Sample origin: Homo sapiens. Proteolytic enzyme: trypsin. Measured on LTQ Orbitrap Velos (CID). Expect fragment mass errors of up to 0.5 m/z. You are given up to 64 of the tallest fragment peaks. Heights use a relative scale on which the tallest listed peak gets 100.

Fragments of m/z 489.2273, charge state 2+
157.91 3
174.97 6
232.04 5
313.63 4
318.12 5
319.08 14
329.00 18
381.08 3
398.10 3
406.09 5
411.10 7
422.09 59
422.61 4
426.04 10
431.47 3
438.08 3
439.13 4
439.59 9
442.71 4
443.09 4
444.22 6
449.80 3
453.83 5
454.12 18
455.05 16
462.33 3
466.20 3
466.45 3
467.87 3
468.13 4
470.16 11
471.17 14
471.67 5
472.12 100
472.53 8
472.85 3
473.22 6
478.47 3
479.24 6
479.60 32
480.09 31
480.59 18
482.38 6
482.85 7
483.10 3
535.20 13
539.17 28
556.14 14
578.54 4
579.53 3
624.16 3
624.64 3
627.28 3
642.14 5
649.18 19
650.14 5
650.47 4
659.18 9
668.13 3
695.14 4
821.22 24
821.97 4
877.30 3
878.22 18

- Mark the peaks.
  174.97 -> y1 +R, 232.04 -> y2 +G, 319.08 -> y3 +S, 422.09 -> y4 +C, 535.20 -> y5 +L, 649.18 -> y6 +N, 821.22 -> y8 +GD, 411.10 -> y8^2, 878.22 -> y9 +G, 439.59 -> y9^2, 329.00 -> b4, 443.09 -> b5 +N, 556.14 -> b6 +L, 659.18 -> b7 +C, 426.04 -> b5-17, 539.17 -> b6-17, 642.14 -> b7-17, 480.09 -> prec-18^2, 650.14 -> y6 13C

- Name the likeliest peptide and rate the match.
  - VGGDNLCSGR (high, 99%)

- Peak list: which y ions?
  y1, y2, y3, y4, y5, y6, y8 and y9.

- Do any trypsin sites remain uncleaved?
  No.

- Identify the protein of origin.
  CD5 antigen-like (CD5L, O43866), residues 247 to 256.

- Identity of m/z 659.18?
  The signal at m/z 659.18 corresponds to b7, namely the first 7 residues (VGGDNLC), charge 1+.